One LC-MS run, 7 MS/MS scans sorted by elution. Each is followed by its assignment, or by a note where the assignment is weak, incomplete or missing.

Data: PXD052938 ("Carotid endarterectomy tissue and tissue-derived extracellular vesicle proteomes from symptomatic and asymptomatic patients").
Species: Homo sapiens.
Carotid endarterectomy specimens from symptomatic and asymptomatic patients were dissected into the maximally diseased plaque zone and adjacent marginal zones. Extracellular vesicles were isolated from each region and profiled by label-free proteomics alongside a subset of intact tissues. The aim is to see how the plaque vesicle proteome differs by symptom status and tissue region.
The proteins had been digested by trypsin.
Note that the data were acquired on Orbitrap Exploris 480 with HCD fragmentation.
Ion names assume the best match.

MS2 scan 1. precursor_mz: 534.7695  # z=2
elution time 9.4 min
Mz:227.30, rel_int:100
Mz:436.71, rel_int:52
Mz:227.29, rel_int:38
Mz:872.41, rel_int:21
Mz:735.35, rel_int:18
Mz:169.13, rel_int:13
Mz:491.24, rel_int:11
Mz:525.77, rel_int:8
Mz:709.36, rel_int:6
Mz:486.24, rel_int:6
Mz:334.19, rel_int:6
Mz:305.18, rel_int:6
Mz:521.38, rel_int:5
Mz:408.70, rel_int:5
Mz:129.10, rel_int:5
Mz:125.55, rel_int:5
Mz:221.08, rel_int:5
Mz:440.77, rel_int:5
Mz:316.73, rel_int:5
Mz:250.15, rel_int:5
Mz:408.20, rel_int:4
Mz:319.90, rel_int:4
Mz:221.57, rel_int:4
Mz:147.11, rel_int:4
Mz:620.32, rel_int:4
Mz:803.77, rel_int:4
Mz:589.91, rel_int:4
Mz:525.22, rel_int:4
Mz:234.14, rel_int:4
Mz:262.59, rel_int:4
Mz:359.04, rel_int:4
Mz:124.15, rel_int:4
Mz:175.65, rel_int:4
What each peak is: 147.11 y1, 234.14 y2, 305.18 y3, 620.32 y6, 735.35 y7, 872.41 y8, 436.71 y8 2+, 486.24 y9 2+, 334.19 b3, 129.10 y1-H2O, 169.13 a2, 525.77 precursor-H2O 2+
Sequences that fit:
1. PVHDVTDASK (very high)
Formula: C45H73N13O17
Calculated monoisotopic mass: 1067.5247 Da
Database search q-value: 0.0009
Measured neutral mass: 1067.524 Da
Specificity: one end was not made by the enzyme

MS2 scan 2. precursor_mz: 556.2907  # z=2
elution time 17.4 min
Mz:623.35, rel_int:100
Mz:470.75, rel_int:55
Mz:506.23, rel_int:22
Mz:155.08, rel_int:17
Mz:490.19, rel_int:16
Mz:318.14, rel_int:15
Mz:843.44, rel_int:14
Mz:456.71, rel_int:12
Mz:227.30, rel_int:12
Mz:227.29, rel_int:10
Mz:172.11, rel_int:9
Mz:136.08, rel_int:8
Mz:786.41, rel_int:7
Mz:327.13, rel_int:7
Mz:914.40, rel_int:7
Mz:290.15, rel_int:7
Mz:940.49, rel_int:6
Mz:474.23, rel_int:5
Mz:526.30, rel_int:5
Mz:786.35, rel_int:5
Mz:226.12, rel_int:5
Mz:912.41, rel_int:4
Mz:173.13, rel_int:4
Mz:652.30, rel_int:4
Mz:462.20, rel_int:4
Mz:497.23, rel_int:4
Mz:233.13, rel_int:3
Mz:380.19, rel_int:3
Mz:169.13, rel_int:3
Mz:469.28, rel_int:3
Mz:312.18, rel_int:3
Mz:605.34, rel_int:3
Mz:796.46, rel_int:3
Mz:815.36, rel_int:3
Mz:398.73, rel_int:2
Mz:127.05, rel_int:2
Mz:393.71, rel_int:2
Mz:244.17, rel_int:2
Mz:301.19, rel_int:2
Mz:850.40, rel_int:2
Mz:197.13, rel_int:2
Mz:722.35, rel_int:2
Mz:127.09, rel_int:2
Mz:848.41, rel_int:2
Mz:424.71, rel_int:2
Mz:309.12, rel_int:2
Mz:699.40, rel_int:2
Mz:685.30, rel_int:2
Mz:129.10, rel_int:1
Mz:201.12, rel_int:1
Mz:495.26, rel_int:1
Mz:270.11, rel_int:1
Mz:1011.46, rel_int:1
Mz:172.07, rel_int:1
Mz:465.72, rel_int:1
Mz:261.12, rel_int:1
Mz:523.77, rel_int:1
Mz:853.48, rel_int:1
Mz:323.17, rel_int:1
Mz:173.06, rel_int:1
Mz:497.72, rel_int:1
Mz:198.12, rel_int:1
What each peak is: no ion series assigned
Sequences that fit: no confident match
Measured neutral mass: 1110.567 Da

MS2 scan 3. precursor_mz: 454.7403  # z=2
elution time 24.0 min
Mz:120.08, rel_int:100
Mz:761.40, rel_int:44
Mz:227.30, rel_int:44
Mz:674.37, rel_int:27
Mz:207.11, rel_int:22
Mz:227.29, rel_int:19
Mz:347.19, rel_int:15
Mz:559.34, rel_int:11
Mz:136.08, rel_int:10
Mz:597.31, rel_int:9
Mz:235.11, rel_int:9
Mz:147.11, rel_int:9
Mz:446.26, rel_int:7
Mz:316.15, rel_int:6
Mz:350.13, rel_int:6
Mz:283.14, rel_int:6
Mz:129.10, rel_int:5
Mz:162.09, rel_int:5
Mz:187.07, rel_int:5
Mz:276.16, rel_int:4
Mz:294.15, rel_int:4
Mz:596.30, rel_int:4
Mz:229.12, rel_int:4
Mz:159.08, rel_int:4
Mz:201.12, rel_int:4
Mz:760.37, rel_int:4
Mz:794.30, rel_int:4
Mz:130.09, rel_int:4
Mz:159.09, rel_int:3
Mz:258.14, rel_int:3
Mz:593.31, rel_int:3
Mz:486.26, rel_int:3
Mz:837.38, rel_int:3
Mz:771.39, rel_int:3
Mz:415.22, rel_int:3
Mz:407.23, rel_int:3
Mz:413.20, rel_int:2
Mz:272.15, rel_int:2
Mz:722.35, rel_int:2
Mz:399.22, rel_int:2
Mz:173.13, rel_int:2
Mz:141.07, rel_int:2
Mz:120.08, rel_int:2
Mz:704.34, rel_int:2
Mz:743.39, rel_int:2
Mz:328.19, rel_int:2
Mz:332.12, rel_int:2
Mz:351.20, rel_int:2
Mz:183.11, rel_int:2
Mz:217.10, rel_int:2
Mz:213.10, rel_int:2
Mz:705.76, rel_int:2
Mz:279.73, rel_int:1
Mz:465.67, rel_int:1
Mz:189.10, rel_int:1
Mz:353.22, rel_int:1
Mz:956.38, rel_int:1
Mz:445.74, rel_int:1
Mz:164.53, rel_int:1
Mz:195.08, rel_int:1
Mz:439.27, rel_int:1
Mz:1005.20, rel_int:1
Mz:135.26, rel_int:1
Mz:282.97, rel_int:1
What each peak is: 147.11 y1, 276.16 y2, 347.19 y3, 446.26 y4, 559.34 y5, 674.37 y6, 761.40 y7, 235.11 b2, 350.13 b3, 129.10 y1-H2O, 130.09 y1-NH3, 258.14 y2-H2O, 743.39 y7-H2O, 217.10 b2-H2O, 332.12 b3-H2O, 207.11 a2, 445.74 precursor-H2O 2+, 201.12 DL-CO internal, 229.12 DL internal, 316.15 SDL internal, 328.19 DLV internal, 399.22 DLVA internal, 415.22 SDLV internal, 120.08 immonium F
Sequences that fit:
1. FSDLVAEK (very high)
Formula: C41H65N9O14
Calculated monoisotopic mass: 907.4651 Da
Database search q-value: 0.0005
Measured neutral mass: 907.466 Da
Specificity: one end was not made by the enzyme

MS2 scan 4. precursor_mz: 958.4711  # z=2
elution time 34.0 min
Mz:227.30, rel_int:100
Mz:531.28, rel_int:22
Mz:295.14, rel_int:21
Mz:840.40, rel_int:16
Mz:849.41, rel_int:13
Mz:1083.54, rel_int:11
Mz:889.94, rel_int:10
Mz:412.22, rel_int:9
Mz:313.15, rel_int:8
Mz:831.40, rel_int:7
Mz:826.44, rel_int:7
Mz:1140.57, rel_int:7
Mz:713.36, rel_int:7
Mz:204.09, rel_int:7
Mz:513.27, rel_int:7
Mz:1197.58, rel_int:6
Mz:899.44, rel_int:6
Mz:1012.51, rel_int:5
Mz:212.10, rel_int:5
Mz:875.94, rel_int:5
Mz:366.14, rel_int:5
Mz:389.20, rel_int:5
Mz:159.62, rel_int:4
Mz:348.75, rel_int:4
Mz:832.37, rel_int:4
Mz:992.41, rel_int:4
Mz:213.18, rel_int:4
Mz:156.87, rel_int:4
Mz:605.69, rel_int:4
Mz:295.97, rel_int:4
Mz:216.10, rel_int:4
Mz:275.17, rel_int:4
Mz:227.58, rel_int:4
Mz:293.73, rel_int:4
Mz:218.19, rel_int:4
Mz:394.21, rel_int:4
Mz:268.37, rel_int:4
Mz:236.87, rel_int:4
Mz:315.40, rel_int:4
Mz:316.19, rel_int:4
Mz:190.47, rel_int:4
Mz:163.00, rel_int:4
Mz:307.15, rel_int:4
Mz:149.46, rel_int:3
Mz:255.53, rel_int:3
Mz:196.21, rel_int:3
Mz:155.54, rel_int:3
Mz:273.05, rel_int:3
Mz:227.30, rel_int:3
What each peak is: 531.28 y5, 713.36 b7, 826.44 b8, 1012.51 b10, 1083.54 b11, 1140.57 b12, 1197.58 b13, 849.41 b18 2+, 513.27 y5-H2O, 840.40 b18-H2O 2+, 889.94 b19-H2O 2+, 295.14 TPN-H2O internal, 313.15 TPN internal, 412.22 PNTV internal
Sequences that fit:
1. ALRDGAELGEAGGSTPNTVT (high)
Formula: C78H130N24O32
Calculated monoisotopic mass: 1914.9283 Da
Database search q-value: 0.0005
Measured neutral mass: 1914.928 Da
Specificity: one end was not made by the enzyme

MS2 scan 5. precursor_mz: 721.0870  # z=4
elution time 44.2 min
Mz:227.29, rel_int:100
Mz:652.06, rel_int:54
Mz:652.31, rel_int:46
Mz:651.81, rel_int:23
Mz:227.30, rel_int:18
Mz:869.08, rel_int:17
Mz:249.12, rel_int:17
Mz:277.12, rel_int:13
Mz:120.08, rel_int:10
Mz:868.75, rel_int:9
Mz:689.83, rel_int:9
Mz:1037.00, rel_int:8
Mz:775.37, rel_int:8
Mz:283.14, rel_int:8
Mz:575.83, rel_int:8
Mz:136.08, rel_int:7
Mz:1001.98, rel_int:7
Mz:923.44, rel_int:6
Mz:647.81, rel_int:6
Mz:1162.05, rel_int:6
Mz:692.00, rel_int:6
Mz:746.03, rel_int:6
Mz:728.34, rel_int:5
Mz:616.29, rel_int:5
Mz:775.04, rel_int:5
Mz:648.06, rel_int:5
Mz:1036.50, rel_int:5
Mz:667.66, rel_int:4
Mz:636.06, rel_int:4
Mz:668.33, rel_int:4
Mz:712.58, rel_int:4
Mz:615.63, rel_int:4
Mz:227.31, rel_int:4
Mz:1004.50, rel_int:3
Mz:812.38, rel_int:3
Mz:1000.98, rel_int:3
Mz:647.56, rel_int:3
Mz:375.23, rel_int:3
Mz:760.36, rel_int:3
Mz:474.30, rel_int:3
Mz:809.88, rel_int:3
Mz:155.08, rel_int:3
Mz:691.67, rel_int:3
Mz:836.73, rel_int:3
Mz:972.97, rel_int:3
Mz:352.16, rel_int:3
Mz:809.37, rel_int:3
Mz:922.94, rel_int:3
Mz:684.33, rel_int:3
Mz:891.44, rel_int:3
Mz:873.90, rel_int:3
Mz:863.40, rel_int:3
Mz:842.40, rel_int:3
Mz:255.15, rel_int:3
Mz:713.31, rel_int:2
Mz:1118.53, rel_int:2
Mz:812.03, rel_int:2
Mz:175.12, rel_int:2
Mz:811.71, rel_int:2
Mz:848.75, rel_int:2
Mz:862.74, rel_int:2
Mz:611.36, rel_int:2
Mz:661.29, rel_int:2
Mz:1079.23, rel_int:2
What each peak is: 175.12 y1, 375.23 y3, 474.30 y4, 611.36 y5, 616.29 y10 2+, 728.34 y12 2+, 809.88 y13 2+, 873.90 y14 2+, 923.44 y15 2+, 972.97 y16 2+, 1037.00 y18 2+, 691.67 y18 3+, 1118.53 y19 2+, 746.03 y19 3+, 1162.05 y20 2+, 775.04 y20 3+, 836.73 y22 3+, 869.08 y23 3+, 652.06 y23 4+, 277.12 b2, 891.44 y15-CH4SO 2+, 249.12 a2, 283.14 PGQ internal, 120.08 immonium F, 136.08 immonium Y, 652.31 y23 4+ 13C, 692.00 y18 3+ 13C, 775.37 y20 3+ 13C
Sequences that fit:
1. FEPGQSYAGVVQYSHSQM[+15.9949]Q[+0.9840]EHVSLR (low)
2. FEPGQSYAGVVQYSHSQ[+0.9840]M[+15.9949]QEHVSLR (very low)
3. FEPGQSYAGVVQ[+0.9840]YSHSQM[+15.9949]QEHVSLR (very low)
The site of the modification is ambiguous.
Measured neutral mass: 2880.319 Da

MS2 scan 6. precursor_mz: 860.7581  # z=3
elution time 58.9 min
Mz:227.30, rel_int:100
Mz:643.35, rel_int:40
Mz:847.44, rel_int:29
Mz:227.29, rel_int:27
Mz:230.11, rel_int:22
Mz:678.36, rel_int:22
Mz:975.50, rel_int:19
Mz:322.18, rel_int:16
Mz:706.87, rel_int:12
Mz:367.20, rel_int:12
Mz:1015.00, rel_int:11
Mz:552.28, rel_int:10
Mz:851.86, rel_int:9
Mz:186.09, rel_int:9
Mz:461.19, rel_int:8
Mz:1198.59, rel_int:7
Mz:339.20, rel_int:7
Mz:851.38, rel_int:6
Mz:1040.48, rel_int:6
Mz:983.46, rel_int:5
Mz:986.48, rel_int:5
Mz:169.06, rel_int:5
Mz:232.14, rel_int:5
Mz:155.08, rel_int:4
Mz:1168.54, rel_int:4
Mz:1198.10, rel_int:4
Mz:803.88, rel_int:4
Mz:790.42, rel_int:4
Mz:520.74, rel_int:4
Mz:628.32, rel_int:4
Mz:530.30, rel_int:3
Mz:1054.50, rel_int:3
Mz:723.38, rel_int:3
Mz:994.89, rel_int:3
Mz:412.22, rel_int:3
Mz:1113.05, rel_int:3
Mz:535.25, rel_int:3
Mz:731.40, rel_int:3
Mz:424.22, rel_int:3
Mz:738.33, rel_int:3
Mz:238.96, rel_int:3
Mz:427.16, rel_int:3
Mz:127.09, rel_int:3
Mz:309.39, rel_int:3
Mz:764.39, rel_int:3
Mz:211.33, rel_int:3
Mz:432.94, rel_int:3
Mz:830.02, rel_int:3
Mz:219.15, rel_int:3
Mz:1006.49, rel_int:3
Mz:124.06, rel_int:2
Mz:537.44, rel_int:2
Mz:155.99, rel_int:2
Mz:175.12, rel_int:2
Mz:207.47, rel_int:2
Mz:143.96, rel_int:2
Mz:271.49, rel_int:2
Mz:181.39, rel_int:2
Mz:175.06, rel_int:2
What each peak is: 175.12 y1, 232.14 y2, 530.30 y5, 643.35 y6, 322.18 y6 2+, 790.42 y7, 847.44 y8, 975.50 y9, 678.36 y13 2+, 706.87 y14 2+, 986.48 y19 2+, 1015.00 y20 2+, 1113.05 y22 2+, 1198.10 y24 2+, 186.09 b2, 552.28 b6, 1054.50 b11, 1168.54 b12, 1006.49 y20-NH3 2+, 169.06 b2-NH3, 535.25 b6-NH3, 127.09 GP-CO internal, 155.08 GP internal, 367.20 P[+15.9949]GPV internal, 412.22 P[+15.9949]GLQ internal, 424.22 P[+15.9949]GPVG internal, 1198.59 y24 2+ 13C
Sequences that fit:
1. GQP[+15.9949]GPVGPQGYNGPP[+15.9949]GLQGFP[+15.9949]GLQGR (moderate)
Measured neutral mass: 2579.252 Da

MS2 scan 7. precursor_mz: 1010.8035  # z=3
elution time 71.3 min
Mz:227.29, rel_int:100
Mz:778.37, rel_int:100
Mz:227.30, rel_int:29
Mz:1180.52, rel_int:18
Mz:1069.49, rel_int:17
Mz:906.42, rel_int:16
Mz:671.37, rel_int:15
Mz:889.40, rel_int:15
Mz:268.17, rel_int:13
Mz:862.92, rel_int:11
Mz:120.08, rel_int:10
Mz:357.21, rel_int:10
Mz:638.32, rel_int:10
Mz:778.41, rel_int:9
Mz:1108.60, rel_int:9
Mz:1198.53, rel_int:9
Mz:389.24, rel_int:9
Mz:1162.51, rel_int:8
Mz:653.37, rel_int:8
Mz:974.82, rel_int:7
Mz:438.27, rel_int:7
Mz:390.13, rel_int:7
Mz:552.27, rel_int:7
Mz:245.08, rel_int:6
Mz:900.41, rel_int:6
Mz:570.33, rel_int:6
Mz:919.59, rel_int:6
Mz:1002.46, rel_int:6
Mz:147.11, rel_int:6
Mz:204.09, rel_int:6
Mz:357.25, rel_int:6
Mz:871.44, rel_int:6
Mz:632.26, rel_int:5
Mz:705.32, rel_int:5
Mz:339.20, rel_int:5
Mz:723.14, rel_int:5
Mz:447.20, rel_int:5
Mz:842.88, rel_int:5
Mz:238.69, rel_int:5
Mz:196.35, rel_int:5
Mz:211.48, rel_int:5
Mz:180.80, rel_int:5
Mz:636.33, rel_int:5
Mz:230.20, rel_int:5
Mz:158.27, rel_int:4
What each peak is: 147.11 y1, 389.24 y3, 552.27 y4, 778.37 y6, 906.42 y7, 1069.49 y8, 1198.53 y9, 1180.52 y20 2+, 570.33 b6, 671.37 b7, 1108.60 b12, 889.40 y7-NH3, 268.17 b3-H2O, 438.27 b5-H2O, 653.37 b7-H2O, 245.08 DE internal, 357.21 SVVA internal, 390.13 PEM[+31.9898] internal, 632.26 PEM[+31.9898]LE internal, 120.08 immonium F
Sequences that fit:
1. VSVVANTPSGPVEAFDFDEYQPEM[+31.9898]LEK (low)
Measured neutral mass: 3029.389 Da